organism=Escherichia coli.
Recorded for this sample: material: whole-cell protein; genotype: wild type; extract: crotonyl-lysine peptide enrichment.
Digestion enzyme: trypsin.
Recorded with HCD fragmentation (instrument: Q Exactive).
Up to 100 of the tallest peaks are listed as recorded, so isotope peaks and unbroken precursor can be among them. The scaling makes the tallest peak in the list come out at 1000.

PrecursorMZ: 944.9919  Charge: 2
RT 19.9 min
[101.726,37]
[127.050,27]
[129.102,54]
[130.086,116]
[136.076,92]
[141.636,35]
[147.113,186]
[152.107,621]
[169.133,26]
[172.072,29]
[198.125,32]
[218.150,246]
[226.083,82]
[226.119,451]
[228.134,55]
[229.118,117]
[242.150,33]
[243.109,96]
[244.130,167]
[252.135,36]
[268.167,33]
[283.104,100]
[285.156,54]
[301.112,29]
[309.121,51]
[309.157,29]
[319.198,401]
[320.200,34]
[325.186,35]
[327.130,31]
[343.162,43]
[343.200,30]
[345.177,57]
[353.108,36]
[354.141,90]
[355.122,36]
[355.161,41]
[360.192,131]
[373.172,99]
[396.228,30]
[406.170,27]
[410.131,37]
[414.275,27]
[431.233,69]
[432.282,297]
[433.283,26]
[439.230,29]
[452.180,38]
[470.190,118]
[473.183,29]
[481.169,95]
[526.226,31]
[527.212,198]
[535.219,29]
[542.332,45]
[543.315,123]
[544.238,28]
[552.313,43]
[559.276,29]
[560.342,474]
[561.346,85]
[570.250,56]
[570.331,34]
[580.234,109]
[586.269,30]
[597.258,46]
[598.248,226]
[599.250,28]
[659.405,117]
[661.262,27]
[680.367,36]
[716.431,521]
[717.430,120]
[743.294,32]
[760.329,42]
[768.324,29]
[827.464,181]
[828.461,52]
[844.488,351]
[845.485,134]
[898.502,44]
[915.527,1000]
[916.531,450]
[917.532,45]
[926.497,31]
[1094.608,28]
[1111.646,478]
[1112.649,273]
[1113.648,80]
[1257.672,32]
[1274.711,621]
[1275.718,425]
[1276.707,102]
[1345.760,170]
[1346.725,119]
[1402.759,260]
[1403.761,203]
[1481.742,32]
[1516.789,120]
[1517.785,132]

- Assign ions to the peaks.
  147.113 is y1, 218.150 is y2, 319.198 is y3, 432.282 is y4, 560.342 is y5, 659.405 is y6, 716.431 is y7, 844.488 is y8, 915.527 is y9, 1111.646 is y10, 1274.711 is y11, 1345.760 is y12, 1402.759 is y13, 244.130 is b3, 373.172 is b4, 544.238 is b6, 129.102 is y1-H2O, 130.086 is y1-NH3, 414.275 is y4-H2O, 542.332 is y5-H2O, 543.315 is y5-NH3, 827.464 is y8-NH3, 898.502 is y9-NH3, 1257.672 is y11-NH3, 127.050 is b2-H2O, 226.119 is b3-H2O, 355.161 is b4-H2O, 470.190 is b5-NH3, 526.226 is b6-H2O, 527.212 is b6-NH3, 597.258 is b7-H2O, 598.248 is b7-NH3, 760.329 is b8-H2O, 345.177 is a4, 172.072 is internal NG, 228.134 is internal VQ, 229.118 is internal VE, 242.150 is internal QL, 243.109 is internal NGA, 268.167 is internal K(+68.03)A, 283.104 is internal ENG-H2O, 285.156 is internal QGV, 301.112 is internal ENG, 325.186 is internal QLT-H2O, 343.162 is internal VEN, 343.200 is internal QLT, 360.192 is internal YK(+68.03), 406.170 is internal NGAY, 136.076 is imm(Y), 320.200 is y3 isotope, 433.283 is y4 isotope, 561.346 is y5 isotope, 599.250 is b7-NH3 isotope, 717.430 is y7 isotope, 828.461 is y8-NH3 isotope, 845.485 is y8 isotope, 916.531 is y9 isotope, 917.532 is y9 2nd isotope, 1112.649 is y10 isotope, 1113.648 is y10 2nd isotope, 1275.718 is y11 isotope, 1403.761 is y13 isotope

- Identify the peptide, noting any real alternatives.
  GSVENGAYK(+68.03)AQGVQLTAK, very strong

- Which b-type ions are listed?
  b3, b4 and b6.

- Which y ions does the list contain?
  y1, y2, y3, y4, y5, y6, y7, y8, y9, y10, y11, y12 and y13.

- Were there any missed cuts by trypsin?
  No missed cleavages.